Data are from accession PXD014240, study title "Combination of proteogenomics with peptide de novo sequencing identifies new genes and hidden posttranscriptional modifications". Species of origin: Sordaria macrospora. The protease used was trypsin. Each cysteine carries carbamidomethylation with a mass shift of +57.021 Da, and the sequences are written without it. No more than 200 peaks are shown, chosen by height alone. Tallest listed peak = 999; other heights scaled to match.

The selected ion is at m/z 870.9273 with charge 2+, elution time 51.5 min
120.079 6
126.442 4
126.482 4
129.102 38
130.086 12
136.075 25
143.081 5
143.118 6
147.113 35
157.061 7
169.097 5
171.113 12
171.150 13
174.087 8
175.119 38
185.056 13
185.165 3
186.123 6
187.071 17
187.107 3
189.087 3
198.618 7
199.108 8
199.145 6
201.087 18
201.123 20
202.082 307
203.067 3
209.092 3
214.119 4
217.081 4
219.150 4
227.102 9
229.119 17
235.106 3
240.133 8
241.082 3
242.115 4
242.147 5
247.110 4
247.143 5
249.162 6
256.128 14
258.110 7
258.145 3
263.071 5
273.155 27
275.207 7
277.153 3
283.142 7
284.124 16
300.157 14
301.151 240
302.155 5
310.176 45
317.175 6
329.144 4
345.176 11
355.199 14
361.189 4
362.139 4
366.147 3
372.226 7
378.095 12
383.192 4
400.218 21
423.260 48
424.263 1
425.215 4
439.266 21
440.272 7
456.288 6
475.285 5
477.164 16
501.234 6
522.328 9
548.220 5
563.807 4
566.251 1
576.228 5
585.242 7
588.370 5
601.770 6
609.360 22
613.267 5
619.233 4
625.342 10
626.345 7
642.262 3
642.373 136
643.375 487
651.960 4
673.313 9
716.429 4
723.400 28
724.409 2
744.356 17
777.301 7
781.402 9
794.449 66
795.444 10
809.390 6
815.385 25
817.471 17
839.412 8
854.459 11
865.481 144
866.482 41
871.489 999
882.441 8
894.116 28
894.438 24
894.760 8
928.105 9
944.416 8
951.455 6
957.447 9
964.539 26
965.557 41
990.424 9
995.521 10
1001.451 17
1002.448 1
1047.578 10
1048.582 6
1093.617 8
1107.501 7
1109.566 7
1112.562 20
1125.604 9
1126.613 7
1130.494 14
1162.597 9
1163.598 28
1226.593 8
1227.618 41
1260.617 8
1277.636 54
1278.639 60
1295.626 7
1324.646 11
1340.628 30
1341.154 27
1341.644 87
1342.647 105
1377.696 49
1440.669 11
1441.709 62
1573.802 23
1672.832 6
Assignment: SNVVDDM[Oxidation]VAANSVLYK
How sure: confident, 99%
Modifications: oxidation on M7; Chemical formula: C74H121N19O27S; Calculated mass: 1739.8400 Da; Backbone bonds with an ion: 13 of 15; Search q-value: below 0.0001; Protein match: inositol-3-phosphate synthase (SMACR_06543, A0A8S8ZXD5); Location: 381-396; Organism: Sordaria macrospora; Observed mass: 1739.840 Da; Order not shown by the fragments: S1-N2, D6-M7
Annotated peaks:
ion	m/z
y1+ +K	147.11
y2+ +Y	310.18
y3+ +L	423.26
y4+ +V	522.33
y5+ +S	609.36
y6+ +N	723.40
y7+ +A	794.45
y8+ +A	865.48
y9+ +V	964.54
y11+ +DM[Oxidation]	1226.59
y12+ +D	1341.64
b2+ +SN	202.08
b3+ +V	301.15
b4+ +V	400.22
b7+ +DDM[Oxidation]	777.30
y1-H2O+	129.10
y1-NH3+	130.09
y10-CH4SO+	1047.58
y12-CH4SO+	1277.64
b2-NH3+	185.06
b3-H2O+	283.14
b3-NH3+	284.12
b4-NH3+	383.19
a2+	174.09
a3+	273.16
a4+	372.23
int(DM[Oxidation]V)	362.14
int(DDM[Oxidation])	378.10
int(VDDM[Oxidation])	477.16
imm. Y	136.08
b3+ M+1	302.16
y3+ M+1	424.26
y6+ M+1	724.41
y8+ M+1	866.48
y10-CH4SO+ M+1	1048.58
y12-CH4SO+ M+1	1278.64
y12+ M+1	1342.65